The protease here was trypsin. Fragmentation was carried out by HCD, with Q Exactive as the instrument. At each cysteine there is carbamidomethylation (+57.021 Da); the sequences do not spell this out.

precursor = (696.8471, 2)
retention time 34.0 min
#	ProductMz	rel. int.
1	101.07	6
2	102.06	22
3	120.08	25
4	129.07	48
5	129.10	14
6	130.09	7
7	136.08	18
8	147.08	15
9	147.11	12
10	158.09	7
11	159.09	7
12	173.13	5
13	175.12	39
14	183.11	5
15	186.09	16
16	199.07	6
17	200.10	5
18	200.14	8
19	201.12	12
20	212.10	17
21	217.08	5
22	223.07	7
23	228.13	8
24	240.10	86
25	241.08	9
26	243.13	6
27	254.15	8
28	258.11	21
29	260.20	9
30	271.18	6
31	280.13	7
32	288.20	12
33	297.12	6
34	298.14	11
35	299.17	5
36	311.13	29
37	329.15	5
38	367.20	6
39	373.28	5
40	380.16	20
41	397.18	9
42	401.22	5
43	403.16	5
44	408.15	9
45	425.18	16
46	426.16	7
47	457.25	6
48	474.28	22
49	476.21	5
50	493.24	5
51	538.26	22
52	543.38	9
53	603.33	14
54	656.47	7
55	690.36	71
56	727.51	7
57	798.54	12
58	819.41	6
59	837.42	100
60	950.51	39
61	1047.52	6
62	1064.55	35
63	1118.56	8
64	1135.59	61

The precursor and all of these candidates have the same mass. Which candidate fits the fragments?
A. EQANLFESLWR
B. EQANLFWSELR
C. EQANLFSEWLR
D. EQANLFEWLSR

Final answer: C, EQANLFSEWLR. Ion types: b and y; matched: 9 for A, 9 for B, 11 for C and 8 for D.

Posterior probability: 99%
Assignments:
- y1, 175.12
- y2, 288.20
- y3, 474.28
- y4, 603.33
- y5, 690.36
- y6, 837.42
- y7, 950.51
- y8, 1064.55
- y9, 1135.59
- b2, 258.11
- b3, 329.15
- y1-NH3, 158.09
- y2-NH3, 271.18
- y3-NH3, 457.25
- y6-H2O, 819.41
- y8-NH3, 1047.52
- y9-NH3, 1118.56
- b2-H2O, 240.10
- b2-NH3, 241.08
- b3-H2O, 311.13
- b4-H2O, 425.18
- b4-NH3, 426.16
- b5-H2O, 538.26
- a1, 102.06
- internal AN, 186.09
- internal SE-H2O, 199.07
- internal QA, 200.10
- internal NL-CO, 200.14
- internal SE, 217.08
- internal NL, 228.13
- internal ANL, 299.17
- internal SEW, 403.16
- imm. Q, 101.07
- imm. F, 120.08
- imm. W, 159.09